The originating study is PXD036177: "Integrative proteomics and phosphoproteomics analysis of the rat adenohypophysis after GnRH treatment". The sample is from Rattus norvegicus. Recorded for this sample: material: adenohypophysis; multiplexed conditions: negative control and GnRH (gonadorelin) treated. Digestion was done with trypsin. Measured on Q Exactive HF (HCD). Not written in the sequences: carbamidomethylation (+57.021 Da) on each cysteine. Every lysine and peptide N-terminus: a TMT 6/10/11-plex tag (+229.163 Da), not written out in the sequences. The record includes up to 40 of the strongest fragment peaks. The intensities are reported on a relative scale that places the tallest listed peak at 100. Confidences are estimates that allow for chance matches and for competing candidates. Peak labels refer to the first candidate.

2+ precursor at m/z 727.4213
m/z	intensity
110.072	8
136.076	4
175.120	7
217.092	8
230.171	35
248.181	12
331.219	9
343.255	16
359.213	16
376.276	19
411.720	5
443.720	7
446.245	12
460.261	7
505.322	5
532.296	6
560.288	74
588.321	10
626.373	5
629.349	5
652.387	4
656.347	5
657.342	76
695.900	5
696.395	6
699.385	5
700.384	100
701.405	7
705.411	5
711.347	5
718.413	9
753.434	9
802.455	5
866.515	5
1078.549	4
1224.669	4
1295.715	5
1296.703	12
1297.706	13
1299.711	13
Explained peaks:
* 230.171 = intact tag
* 376.276 = y1
* 588.321 = b3
* 753.434 = y4
* 331.219 = b1
* 718.413 = precursor-18(2+)
* 460.261 = b2
* 701.405 = b4
* 505.322 = y2
* 802.455 = b5
* 866.515 = y5
* 652.387 = y3
Ranked matches: {"TEQLTFEK": "99%"}
Theoretical neutral mass: 1452.8230 Da
Error: +3.5 ppm
Matched intensity: 22%
Backbone bonds with an ion: 7 of 7
Organism: Rattus norvegicus
Observed mass: 1452.828 Da
Order taken from the database: none